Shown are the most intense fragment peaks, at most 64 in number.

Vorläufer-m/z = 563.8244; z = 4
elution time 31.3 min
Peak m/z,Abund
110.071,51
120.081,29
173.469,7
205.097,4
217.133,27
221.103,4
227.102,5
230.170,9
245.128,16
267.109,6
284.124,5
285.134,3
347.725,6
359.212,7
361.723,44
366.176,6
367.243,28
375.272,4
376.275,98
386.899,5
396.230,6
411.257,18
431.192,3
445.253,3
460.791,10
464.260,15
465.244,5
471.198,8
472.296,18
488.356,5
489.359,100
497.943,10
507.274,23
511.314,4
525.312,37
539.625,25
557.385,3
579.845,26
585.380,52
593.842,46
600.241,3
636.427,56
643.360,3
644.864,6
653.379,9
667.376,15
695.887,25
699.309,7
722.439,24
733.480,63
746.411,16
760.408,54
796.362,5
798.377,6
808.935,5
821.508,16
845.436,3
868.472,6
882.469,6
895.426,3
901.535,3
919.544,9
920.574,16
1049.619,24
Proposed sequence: [TMT6plex]-EILHVVEHFGEPFIK[TMT6plex] [99%]
Formula: C102[13C]8H168N22[15N]2O26
Calculated monoisotopic mass: 2251.2771 Da
Mass error: -3.8 ppm
Backbone bonds with an ion: 14 of 14
Precursor neutral mass: 2251.268 Da
Residues the ladder does not order: none
Peaks accounted for:
110.071,imm(H)
120.081,imm(F)
205.097,int FG
217.133,int PF-CO
227.102,int EP
230.170,cleaved tag
245.128,int PF
267.109,int EH
284.124,int GEP
285.134,int HF
359.212,b1
361.723,b4^2
366.176,int VEH
367.243,y4^2
376.275,y1
396.230,b8^3
411.257,b5^2
431.192,int FGEP
445.253,b9^3
460.791,b6^2
464.260,b10^3
465.244,int HVVE
471.198,int EHFG
472.296,b2
489.359,y2
507.274,b11^3
525.312,b7^2
539.625,b12^3
557.385,a3
585.380,b3
593.842,b8^2
636.427,y3
667.376,b9^2
695.887,b10^2
722.439,b4
733.480,y4
760.408,b11^2
808.935,b12^2
821.508,b5
882.469,b13^2
901.535,y6-H2O
919.544,y6
920.574,b6
1049.619,b7

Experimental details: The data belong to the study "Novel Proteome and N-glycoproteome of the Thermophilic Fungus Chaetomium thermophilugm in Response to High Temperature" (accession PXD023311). The sample was sourced from Thermochaetoides thermophila. Sample conditions: strain: CGMCC 3.17990; material: mycelium; medium: CCM medium; time: 3 days growth; temperature: 30, 50 and 55 °C mixed in one TMT set; fraction: 9. The peptides result from digestion with trypsin. Instrument: Q Exactive Plus; fragmentation: HCD.